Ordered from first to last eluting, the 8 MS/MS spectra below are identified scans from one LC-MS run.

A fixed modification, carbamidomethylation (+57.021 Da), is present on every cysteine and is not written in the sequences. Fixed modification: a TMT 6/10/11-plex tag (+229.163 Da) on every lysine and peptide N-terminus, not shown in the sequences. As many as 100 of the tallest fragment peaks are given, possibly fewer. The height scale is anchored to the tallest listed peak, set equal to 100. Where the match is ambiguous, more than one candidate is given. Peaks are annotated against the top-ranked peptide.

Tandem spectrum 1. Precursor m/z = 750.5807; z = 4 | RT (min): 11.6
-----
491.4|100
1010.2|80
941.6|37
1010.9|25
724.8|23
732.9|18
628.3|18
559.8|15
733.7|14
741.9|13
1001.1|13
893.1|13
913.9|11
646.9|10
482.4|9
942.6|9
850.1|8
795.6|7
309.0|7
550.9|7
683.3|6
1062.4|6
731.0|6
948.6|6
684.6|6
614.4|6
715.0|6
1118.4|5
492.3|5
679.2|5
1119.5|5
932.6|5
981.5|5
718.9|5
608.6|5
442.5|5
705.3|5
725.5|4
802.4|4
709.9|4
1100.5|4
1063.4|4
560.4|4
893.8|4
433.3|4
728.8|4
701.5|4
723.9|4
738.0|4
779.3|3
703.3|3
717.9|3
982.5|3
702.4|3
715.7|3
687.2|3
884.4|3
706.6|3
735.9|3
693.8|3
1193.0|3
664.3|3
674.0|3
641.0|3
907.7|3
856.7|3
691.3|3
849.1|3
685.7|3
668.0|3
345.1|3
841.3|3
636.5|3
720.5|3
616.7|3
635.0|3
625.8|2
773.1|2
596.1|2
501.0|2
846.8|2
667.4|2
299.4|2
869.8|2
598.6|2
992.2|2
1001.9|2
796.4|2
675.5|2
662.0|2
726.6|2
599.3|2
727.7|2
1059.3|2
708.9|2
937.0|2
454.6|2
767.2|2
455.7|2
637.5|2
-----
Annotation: y4 (433.3); y6 +SY (683.3); y9 +SYE (1062.4); y16^2 (893.1); y17^2 +P (941.6); y17^3 (628.3); y18^2 +H (1010.2); b1 +D (345.1); b4 +RDY (779.3); b6 +SD (981.5); b6^2 (491.4); b7 +H (1118.4); b7^2 (559.8); b15^3 (646.9); y18-18^2 (1001.1); b6-18^2 (482.4); b6 13C (982.5); y9 13C (1063.4)
Sequence: DRDYSDHPSGGSYRDSYESYGNSR
Reliability: 0.99

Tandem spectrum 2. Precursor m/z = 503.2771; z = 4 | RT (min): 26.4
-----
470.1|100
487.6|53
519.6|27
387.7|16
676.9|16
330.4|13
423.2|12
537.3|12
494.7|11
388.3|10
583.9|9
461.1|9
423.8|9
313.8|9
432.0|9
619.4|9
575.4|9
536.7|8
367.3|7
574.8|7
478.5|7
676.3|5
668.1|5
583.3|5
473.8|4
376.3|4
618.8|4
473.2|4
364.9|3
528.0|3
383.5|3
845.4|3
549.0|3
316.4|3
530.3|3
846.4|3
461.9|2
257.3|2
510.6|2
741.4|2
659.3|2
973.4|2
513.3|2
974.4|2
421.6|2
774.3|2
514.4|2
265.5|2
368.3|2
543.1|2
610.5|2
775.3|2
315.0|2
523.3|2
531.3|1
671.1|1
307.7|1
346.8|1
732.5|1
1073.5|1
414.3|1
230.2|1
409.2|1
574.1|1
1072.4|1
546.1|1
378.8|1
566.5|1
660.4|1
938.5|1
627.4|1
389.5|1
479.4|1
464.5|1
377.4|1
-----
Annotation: y1 +K (376.3); y2^2 +H (257.3); y4^2 +TN (364.9); y6^2 +PL (470.1); y6^3 (313.8); y7^2 +V (519.6); y8^2 +Q (583.3); y9^2 +A (618.8); y10^2 +D (676.3); b1 +H (367.3); b2 +Y (530.3); b3 +E (659.3); b3^2 (330.4); b4^2 +D (387.7); b5 +A (845.4); b5^2 (423.2); b6 +Q (973.4); b6^2 (487.6); b7^2 +V (536.7); b1 13C (368.3); y1 13C (377.4); b3 13C (660.4)
Sequence: HYEDAQVPLTNHK
Reliability: 0.99

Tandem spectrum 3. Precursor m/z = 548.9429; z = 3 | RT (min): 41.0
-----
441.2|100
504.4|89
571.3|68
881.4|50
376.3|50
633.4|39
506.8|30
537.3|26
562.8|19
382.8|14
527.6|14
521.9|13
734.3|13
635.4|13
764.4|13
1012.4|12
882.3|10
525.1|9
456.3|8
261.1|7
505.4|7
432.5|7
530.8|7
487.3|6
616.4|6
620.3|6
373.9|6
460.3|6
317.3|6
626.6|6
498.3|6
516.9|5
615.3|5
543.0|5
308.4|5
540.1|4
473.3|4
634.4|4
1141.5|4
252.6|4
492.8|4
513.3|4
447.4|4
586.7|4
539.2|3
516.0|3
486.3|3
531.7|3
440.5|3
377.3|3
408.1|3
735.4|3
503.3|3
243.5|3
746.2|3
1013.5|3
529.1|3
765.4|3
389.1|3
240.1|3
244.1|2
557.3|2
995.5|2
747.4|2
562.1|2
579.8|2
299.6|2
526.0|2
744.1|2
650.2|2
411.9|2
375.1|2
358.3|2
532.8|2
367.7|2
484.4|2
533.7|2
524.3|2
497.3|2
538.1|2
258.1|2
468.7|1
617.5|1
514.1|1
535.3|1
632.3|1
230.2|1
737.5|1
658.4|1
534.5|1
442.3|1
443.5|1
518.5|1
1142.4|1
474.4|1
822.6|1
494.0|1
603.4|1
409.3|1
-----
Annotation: y1 +K (376.3); y2 +Q (504.4); y3 +E (633.4); y4 +M (764.4); y4^2 (382.8); y6^2 +NM[Oxidation] (513.3); b2 +QD (473.3); b3 +F (620.3); b4 +N (734.3); b5 +M[Oxidation] (881.4); b5^2 (441.2); b6 +M (1012.4); b6^2 (506.8); b7 +E (1141.5); b7^2 (571.3); y2-18 (486.3); y2-17 (487.3); y3-18 (615.3); b8^2 or y8-18^2 (635.4); y1 13C (377.3); b2 13C (474.4); y2 13C (505.4); y3 13C (634.4); b4 13C (735.4); y4 13C (765.4); b5 13C (882.3); b6 13C (1013.5); b7 13C (1142.4)
Sequence: QDFNM[Oxidation]MEQK
Reliability: 0.99

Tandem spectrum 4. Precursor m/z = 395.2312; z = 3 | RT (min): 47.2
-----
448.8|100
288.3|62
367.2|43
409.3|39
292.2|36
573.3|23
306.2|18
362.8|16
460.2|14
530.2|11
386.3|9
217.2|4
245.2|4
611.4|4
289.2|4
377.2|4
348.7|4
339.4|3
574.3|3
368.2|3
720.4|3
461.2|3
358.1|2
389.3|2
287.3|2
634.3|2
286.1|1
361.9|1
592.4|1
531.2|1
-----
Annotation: y2 +LR (288.3); y4 +GD (460.2); y5 +L (573.3); y6 +F (720.4); y7^2 +P (409.3); b1 +H (367.2); b3 +PF (611.4); b3^2 (306.2); b4^2 +L (362.8); b6^2 +GD (448.8); y3-17 (386.3); a1 (339.4); parent-18^3 (389.3); b1 13C (368.2); y4 13C (461.2); y5 13C (574.3)
Sequence: HPFLGDLR
Reliability: 0.99

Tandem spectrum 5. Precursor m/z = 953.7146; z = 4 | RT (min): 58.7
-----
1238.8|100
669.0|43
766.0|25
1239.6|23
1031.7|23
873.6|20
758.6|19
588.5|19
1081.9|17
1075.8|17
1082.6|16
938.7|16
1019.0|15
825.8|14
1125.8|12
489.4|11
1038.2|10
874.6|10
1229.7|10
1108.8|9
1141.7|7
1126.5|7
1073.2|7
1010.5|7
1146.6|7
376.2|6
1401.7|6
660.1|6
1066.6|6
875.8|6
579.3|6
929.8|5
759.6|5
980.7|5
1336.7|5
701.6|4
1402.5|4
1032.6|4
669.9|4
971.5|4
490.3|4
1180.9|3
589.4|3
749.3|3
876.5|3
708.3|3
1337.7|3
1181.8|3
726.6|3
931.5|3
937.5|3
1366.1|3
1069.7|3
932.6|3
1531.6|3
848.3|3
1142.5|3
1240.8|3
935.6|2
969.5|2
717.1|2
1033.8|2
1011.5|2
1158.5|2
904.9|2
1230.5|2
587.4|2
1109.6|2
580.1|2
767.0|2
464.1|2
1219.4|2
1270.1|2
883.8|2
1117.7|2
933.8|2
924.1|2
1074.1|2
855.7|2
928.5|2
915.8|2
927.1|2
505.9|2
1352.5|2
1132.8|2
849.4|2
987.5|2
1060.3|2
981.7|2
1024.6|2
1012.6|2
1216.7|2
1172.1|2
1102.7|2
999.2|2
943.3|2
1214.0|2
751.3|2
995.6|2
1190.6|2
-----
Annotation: y1 +K (376.2); y2 +I (489.4); y3 +V (588.5); y4 +I (701.6); y5 +G (758.6); y6 +D (873.6); y11 (1336.7); y11^2 (669.0); y14^2 +PTD (825.8); b8 (1158.5); b11^2 +QED (766.0); b14^2 +SEE (938.7); b16^2 +GE (1031.7); b20^2 (1238.8); b23^2 +PSA (1366.1); b24^2 +A (1401.7); b26^3 +HD (1019.0); b27^3 +G (1038.2); b28^3 +I (1075.8); b29^3 +V (1108.8); b20-18^2 (1229.7); b17^2 or y8 (1081.9); y2 13C (490.3); y3 13C (589.4); y5 13C (759.6); y6 13C (874.6); y11 13C (1337.7)
Sequence: GERPTMQEQEDSEEGETPTDPSAAHDGIVIK
Reliability: 0.99

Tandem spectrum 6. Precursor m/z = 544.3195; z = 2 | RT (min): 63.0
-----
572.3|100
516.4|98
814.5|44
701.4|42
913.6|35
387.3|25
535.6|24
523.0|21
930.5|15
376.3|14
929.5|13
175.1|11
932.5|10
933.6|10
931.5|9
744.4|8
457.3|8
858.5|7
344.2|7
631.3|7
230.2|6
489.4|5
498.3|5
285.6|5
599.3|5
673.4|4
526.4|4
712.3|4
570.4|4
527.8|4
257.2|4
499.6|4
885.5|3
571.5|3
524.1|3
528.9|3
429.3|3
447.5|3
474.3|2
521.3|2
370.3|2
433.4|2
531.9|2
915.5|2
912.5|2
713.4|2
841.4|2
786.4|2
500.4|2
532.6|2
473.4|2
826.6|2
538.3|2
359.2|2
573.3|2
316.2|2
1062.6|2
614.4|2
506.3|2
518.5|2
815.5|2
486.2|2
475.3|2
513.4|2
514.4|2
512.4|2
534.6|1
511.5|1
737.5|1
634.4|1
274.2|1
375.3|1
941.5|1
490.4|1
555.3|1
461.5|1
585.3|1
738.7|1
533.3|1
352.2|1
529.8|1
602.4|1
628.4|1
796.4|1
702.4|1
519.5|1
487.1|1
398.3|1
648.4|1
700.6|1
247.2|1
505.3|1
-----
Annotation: y1 +R (175.1); y3 +LV (387.3); y4 +E (516.4); y5 +D (631.3); y6 +L (744.4); b1 +N (344.2); b2 +L (457.3); b3 +D (572.3); b4 +E (701.4); b5 +L (814.5); b6 +V (913.6); y2-17 (257.2); y3-17 (370.3); y4-18 (498.3); a2 (429.3); a4 (673.4); a5 (786.4); a6 (885.5); parent-18^2 (535.6); b3 13C (573.3); b4 13C (702.4); b5 13C (815.5)
Sequence: NLDELVR
Reliability: 0.99

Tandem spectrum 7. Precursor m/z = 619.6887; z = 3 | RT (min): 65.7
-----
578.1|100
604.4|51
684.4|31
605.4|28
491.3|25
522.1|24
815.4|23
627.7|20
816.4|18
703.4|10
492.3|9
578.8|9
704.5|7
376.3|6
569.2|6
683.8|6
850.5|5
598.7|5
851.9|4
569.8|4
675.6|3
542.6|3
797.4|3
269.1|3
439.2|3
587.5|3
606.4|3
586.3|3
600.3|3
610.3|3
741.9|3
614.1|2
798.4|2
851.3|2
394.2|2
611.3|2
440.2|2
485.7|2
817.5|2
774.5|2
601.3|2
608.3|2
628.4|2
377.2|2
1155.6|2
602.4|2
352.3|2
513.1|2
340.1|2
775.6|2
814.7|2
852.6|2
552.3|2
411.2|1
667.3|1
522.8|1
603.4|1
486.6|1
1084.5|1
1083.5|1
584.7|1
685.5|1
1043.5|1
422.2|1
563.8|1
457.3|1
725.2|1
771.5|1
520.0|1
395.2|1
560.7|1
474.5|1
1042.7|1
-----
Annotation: y1 +K (376.3); y2 +D (491.3); y3 +I (604.4); y4 +V (703.4); y5 +A (774.5); y8^2 +PGN (522.1); b3 +LQE (600.3); b5 +SQ (815.4); b8 +PGN (1083.5); b9^2 +A (578.1); b10^2 +V (627.7); b11^2 +I (683.8); b5-18 (797.4); y1 13C (377.2); y2 13C (492.3)
Sequence: LQESQPGNAVIDK
Reliability: 0.99

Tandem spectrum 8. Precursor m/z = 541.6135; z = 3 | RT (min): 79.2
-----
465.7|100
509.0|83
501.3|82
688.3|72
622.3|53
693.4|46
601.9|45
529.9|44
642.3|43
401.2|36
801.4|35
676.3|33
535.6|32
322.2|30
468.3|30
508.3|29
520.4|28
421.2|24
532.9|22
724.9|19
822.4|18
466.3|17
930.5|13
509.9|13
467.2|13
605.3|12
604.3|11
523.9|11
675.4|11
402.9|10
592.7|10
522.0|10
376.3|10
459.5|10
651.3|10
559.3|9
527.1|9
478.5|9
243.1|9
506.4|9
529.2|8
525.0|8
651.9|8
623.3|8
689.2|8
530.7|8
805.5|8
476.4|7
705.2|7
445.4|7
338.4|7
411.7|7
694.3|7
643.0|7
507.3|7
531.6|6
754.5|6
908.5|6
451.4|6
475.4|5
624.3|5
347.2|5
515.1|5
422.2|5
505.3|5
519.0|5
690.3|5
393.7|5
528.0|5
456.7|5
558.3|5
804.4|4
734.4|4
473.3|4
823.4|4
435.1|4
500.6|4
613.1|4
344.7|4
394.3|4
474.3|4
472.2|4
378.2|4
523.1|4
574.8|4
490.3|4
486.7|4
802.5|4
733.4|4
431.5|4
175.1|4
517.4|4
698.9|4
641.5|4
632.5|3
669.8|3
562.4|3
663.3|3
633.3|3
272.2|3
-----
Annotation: y1 +R (175.1); y2 +F (322.2); y3 +V (421.2); y4 +S (508.3); y5 +N (622.3); y6 +A (693.4); y6^2 (347.2); y7 +E (822.4); y7^2 (411.7); y8^2 +L (468.3); y9^2 +E (532.9); b3 +EEA (559.3); b4 +E (688.3); b5 +L (801.4); b6 +E (930.5); b6^2 (465.7); b7^2 +A (501.3); b9^2 +NS (601.9); b10^2 +V (651.3); b11^2 +F (724.9); y4-18 (490.3); y5-18 (604.3); y5-17 (605.3); y6-18 (675.4); y7-18^2 (402.9); y9-18^2 (523.9); b9-18^2 (592.7); b10-18^2 (642.3); parent-18^3 (535.6); y3 13C (422.2); y5 13C (623.3); b4 13C (689.2); y6 13C (694.3); b5 13C (802.5); y7 13C (823.4)
Sequence: EEAELEANSVFR
Reliability: 0.99

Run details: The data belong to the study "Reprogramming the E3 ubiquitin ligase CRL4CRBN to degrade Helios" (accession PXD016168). Organism: Homo sapiens. Sample conditions: run type: fraction series; strain: Jurkat; material: cells; health: T-cell acute lymphoblastic leukemia cell line; time: 4 hours; tmt channels: vehicle (DMSO) x3, ALV1 1 µM, ALV2 1 µM; fraction: 2. Digestion was done with trypsin. Acquisition details: instrument Orbitrap Fusion Lumos, fragmentation CID. MS2 resolution: low (0.5 m/z tolerance).